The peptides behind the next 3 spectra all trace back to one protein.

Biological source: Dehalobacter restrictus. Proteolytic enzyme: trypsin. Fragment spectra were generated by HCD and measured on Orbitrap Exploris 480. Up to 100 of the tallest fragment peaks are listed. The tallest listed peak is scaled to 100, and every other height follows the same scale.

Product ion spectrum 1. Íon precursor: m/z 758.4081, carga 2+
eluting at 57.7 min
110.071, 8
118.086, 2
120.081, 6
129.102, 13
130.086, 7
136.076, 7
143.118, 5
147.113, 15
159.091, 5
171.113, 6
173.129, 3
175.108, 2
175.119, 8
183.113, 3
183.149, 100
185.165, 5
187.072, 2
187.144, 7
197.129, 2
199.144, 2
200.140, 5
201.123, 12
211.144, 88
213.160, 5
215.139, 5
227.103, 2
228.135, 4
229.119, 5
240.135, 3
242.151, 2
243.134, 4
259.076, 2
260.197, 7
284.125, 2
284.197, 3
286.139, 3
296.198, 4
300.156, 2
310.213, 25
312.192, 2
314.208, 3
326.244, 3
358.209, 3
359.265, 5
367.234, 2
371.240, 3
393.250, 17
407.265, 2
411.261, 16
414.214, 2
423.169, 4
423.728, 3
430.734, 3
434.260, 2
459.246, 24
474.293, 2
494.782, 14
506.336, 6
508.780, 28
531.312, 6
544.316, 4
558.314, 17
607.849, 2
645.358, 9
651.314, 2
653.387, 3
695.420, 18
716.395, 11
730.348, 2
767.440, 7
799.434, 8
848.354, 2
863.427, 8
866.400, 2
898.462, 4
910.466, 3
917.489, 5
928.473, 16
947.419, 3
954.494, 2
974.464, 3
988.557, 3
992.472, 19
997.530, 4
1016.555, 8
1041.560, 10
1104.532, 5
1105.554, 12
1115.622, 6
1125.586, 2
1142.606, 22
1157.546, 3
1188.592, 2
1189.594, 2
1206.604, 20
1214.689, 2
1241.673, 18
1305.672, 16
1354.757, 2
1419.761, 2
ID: PIVTIEM(ox)ANGDVIK
Estimated probability: 99%
Peaks accounted for: 183.149 a2; 211.144 b2; 310.213 b3; 1142.606 y11-CH4SO; 1206.604 y11; 992.472 y9; 1241.673 y12-CH4SO; 393.250 b4-H2O; 411.261 b4; 1305.672 y12; 928.473 y9-CH4SO; 147.113 y1; 129.102 y1-H2O; 1105.554 y10; 201.123 int VT; 716.395 y7; 1041.560 y10-CH4SO; 645.358 y6; 863.427 y8; 799.434 y8-CH4SO; 187.144 int TI-CO; 130.086 y1-NH3; 260.197 y2; 531.312 y5; 506.336 b5-H2O; 359.265 y3; 213.160 int IV; 215.139 int TI; 185.165 int IV-CO; 296.198 int IVT-H2O; 243.134 int IE; 173.129 int VT-CO; 1157.546 b11; 653.387 b6; 314.208 int IVT; 974.464 y9-H2O; 183.113 int VT-H2O; 474.293 y4; 1354.757 y13-CH4SO; 1189.594 y11-H2O 13C; 1188.592 y11-H2O; 197.129 int TI-H2O

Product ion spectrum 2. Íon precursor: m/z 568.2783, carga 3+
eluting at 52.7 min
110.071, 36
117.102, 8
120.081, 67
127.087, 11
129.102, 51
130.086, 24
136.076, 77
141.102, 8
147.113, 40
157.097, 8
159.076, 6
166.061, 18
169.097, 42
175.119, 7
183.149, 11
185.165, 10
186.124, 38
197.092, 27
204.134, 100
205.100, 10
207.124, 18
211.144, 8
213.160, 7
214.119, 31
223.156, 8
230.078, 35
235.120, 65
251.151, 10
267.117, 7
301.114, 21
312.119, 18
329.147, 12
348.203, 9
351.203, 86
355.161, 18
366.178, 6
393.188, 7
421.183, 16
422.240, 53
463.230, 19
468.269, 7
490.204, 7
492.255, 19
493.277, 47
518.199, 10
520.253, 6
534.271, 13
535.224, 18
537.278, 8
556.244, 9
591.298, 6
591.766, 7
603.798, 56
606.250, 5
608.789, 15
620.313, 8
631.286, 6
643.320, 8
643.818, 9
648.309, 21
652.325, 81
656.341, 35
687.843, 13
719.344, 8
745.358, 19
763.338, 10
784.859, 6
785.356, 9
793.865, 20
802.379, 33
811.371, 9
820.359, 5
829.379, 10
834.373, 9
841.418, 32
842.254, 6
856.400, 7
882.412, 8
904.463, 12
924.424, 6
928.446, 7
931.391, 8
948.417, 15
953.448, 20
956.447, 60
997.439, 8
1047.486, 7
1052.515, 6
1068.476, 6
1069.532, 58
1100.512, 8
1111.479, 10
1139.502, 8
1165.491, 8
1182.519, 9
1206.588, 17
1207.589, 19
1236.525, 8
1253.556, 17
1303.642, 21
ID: VNDAPHLDGQYAAFGK
Estimated probability: 99%
Peaks accounted for: 204.134 y2; 351.203 y3; 652.325 y12^2; 136.076 immonium Y; 120.081 immonium F; 235.120 int PH; 956.447 y9; 1069.532 y10; 603.798 y11^2; 422.240 y4; 129.102 y1-H2O; 493.277 y5; 169.097 int AP; 147.113 y1; 186.124 a2; 110.071 immonium H; 230.078 int ND; 656.341 y6; 802.379 y15^2; 841.418 y8; 214.119 b2; 197.092 b2-NH3; 130.086 y1-NH3; 301.114 int NDA; 648.309 int PHLDGQ; 1303.642 y12; 793.865 y15-NH3^2; 463.230 int PHLD; 1207.589 y11 13C; 745.358 y14^2; 207.124 int PH-CO; 312.119 b3-NH3; 1206.588 y11; 421.183 int DAPH; 687.843 y13^2; 329.147 b3; 251.151 int HL; 348.203 int PHL; 643.818 y12-NH3^2; 141.102 int AP-CO; 223.156 int HL-CO; 643.320 y12-H2O^2; 1047.486 b10; 366.178 int HLD; 520.253 int PHLDG

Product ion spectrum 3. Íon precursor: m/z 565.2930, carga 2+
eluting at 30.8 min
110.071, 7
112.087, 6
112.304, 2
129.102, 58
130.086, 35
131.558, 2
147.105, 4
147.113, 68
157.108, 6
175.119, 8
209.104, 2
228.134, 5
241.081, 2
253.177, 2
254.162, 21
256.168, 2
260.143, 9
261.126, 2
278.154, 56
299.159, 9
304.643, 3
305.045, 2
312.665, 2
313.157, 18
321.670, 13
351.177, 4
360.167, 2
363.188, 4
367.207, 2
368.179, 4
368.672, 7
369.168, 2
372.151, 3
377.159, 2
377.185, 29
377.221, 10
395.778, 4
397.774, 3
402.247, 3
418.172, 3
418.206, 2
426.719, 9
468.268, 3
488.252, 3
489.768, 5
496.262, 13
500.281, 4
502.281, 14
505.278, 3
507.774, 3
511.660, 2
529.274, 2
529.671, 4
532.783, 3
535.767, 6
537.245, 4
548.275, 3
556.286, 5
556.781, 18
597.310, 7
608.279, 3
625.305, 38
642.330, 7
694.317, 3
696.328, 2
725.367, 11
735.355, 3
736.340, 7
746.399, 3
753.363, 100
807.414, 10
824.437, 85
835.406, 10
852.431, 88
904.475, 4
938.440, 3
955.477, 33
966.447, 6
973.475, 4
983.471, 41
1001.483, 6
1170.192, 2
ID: RPNQEQVMK
Estimated probability: 99%
Peaks accounted for: 753.363 b6; 852.431 b7; 824.437 a7; 147.113 y1; 129.102 y1-H2O; 278.154 y2; 983.471 b8; 625.305 b5; 130.086 y1-NH3; 955.477 a8; 377.185 b6^2; 254.162 b2; 556.781 precursor-NH3^2; 313.157 b5^2; 496.262 b4; 725.367 a6; 835.406 b7-NH3; 377.221 y3; 426.719 b7^2; 260.143 y2-H2O; 597.310 a5; 736.340 b6-NH3; 368.672 b6-NH3^2; 112.087 immonium R-NH3; 966.447 b8-NH3; 556.286 precursor-H2O^2; 228.134 int QV; 973.475 y8; 351.177 b3-NH3; 368.179 b6-H2O^2; 505.278 y4; 372.151 int NQE; 304.643 b5-NH3^2; 608.279 b5-NH3; 735.355 b6-H2O; 488.252 y4-NH3; 468.268 a4; 261.126 y2-NH3; 696.328 int PNQEQV; 418.206 b7-NH3^2

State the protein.
Peptidyl-prolyl cis-trans isomerase (GQ588_03165, A0A857DGW0).

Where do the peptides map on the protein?
PIVTIEMANGDVIK (4-17), VNDAPHLDGQYAAFGK (111-126), RPNQEQVMK (147-155).

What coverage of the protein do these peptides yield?
39 out of 172 residues (23%).